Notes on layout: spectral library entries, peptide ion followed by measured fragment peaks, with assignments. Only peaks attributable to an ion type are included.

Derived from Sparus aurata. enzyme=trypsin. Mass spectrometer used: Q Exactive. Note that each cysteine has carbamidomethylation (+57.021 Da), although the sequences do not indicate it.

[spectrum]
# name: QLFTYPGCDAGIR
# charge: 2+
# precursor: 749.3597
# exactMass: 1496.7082
M/Z,rel_int,Ion
845.388,100,y8
120.080,39,immonium F
136.075,32,immonium Y
214.154,26,a2
1256.565,25,y11
416.259,21,y4
1109.497,20,y10
1008.451,16,y9
175.118,15,y1
242.148,15,b2
224.138,10,b2-18
423.197,10,y8^2
740.349,10,precursor-18^2
372.189,8,b3-17
389.216,8,b3
231.111,7,int FT-18
473.235,7,b4-17
129.065,6,int AG
221.127,6,int FT-28
249.122,6,int FT
155.081,5,int PG
171.112,5,int GI
371.206,5,b3-18
472.252,5,b4-18
225.122,4,b2-17
143.117,4,int GI-28
504.728,4,y9^2
158.092,4,y1-17
Reliability: 0.99

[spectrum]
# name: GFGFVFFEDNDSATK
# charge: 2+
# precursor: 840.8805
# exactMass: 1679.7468
M/Z,rel_int,Ion
120.081,100,immonium F
1173.501,85,y10
262.117,58,b3
1026.433,54,y9
177.102,51,a2
205.096,49,b2
381.190,45,a4
879.365,33,y8
1272.570,30,y11
409.185,22,b4
750.323,22,y7
480.259,20,a5
129.102,18,y1-18
406.232,17,y4
635.297,17,y6
147.112,15,y1
219.148,14,int FV-28
304.164,13,int GFV
248.159,10,y2
247.143,10,int FV
1155.491,8,y10-18
508.254,8,b5
130.086,8,y1-17
521.255,7,y5
319.196,7,y3
267.148,6,int FF-28
861.357,6,y8-18
352.164,6,int FGF
277.117,5,int FE
1476.656,5,y13
295.143,5,int FF
Reliability: 0.99

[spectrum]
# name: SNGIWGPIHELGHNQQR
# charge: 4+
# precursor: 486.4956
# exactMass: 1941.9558
M/Z,rel_int,Ion
159.091,100,immonium W
693.352,58,y12^2
559.773,54,y9^2
545.277,39,y4
202.081,32,b2
175.118,32,y1
852.439,31,y7
981.480,31,y8
739.355,31,y6
259.102,30,b3
462.571,27,y12^3
664.842,24,y11^2
786.391,23,y13^2
155.081,19,int GP
1118.538,18,y9
682.333,16,y5
443.563,16,y11^3
341.671,16,y5^2
431.234,15,y3
267.107,14,int HE
185.055,12,b2-17
616.314,12,y10^2
551.259,11,y9-17^2
373.517,10,y9^3
242.076,8,b3-17
239.113,8,int HE-28
426.723,8,y7^2
370.181,7,y6^2
244.107,7,int WG
Reliability: 0.99